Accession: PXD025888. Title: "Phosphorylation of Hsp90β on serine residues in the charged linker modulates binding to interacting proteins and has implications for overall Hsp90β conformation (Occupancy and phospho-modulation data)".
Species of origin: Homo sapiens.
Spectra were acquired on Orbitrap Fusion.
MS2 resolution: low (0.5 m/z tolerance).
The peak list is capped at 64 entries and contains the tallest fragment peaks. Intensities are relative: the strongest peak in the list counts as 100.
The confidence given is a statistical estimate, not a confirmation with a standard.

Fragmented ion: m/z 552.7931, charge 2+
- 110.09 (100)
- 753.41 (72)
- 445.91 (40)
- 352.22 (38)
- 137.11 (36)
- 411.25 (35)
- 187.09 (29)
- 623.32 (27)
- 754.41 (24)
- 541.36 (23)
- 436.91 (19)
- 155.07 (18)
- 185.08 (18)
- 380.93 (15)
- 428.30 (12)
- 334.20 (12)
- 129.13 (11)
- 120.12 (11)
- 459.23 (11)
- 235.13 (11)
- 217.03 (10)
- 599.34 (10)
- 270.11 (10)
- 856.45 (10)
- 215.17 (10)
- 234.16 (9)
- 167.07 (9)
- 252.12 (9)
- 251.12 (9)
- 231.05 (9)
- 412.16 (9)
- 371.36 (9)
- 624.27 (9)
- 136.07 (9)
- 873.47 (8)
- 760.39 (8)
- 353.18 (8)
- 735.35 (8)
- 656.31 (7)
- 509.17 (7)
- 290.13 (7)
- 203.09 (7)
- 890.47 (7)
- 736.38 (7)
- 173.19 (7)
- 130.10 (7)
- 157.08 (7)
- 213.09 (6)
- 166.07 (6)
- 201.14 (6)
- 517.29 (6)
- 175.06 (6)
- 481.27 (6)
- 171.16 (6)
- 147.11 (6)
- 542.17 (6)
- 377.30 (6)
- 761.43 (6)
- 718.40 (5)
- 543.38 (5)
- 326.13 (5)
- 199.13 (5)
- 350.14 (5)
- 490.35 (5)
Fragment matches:
110.09 → immonium H
753.41 → y7
445.91 → y8^2
352.22 → b3
137.11 → y1-H2O
411.25 → y4-NH3
187.09 → a2
754.41 → y7 M+1
541.36 → y5
436.91 → y8-H2O^2
155.07 → y1
428.30 → y4
334.20 → b3-H2O
270.11 → y2
215.17 → b2
252.12 → y2-H2O
412.16 → y4-NH3 M+1
371.36 → y3
873.47 → y8-NH3
735.35 → y7-H2O
656.31 → y6
890.47 → y8
542.17 → y5 M+1
377.30 → y7^2
Assignment: TLHPDLGTDK[+8.0142]
ID confidence: 99%
PTMs: a heavy SILAC label on K10 | Formula: C41[13C]6H77N11[15N]2O17 | Precursor error: +1.3 ppm | Bonds covered: 8 of 9 | Measured neutral mass: 1103.572 Da